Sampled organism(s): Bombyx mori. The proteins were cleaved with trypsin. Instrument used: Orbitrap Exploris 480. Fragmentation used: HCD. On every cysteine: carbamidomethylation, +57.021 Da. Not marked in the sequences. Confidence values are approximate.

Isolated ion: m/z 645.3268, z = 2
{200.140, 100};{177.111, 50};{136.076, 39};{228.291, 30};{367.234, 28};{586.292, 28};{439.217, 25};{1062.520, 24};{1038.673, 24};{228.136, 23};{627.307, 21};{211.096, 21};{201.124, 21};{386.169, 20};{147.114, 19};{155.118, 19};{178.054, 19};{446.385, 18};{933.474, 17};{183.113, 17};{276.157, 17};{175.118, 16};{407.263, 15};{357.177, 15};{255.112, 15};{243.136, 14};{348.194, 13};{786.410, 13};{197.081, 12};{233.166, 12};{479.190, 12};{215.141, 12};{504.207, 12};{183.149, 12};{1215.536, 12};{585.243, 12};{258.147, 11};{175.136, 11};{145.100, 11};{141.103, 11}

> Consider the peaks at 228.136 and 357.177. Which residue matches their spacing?
Peak-to-peak difference 129.041; matches glutamate (E), residue mass 129.043.

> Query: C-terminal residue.
Lysine, K.

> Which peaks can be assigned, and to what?
136.076	imm(Y)
147.114	y1
183.113	SI-H2O internal
200.140	a2
201.124	SI internal
215.141	LE-CO internal
228.136	b2
243.136	LE internal
258.147	y2-H2O
276.157	y2
348.194	FSI internal
357.177	b3
439.217	y3
586.292	y4
786.410	y6
933.474	y7
1062.520	y8

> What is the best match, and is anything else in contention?
NLEFSIFYEK
Est. probability: 99%

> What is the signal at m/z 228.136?
The ion b2 accounts for m/z 228.136: the first 2 residues (NL), charge 1+.

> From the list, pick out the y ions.
y1, y2, y3, y4, y6, y7 and y8.